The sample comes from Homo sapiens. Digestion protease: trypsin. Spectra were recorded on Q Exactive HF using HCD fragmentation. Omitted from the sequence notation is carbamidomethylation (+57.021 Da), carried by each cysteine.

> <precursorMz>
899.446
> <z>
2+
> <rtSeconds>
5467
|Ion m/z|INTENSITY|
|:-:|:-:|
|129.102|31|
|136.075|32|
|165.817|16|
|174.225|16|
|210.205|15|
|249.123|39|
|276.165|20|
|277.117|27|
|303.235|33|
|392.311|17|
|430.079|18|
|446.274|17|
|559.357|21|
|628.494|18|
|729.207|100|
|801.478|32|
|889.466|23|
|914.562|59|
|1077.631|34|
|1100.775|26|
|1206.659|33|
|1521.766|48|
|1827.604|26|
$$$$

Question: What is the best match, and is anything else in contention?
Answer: FEGEEEYLEILGITR [0.99]

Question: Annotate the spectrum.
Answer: immonium Y = 136.08 | a2+ = 249.12 | y2+ = 276.17 | b2+ = 277.12 | y4+ = 446.27 | y5+ = 559.36 | y7+ = 801.48 | y8+ = 914.56 | y9+ = 1077.63 | y10+ = 1206.66 | y13+ = 1521.77

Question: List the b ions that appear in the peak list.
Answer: b2.

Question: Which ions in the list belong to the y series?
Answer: y2, y4, y5, y7, y8, y9, y10 and y13.

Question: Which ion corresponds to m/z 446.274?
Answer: That peak, m/z 446.274, is y4+: the last 4 residues (GITR), charge 1+.

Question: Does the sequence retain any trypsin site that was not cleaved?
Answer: None.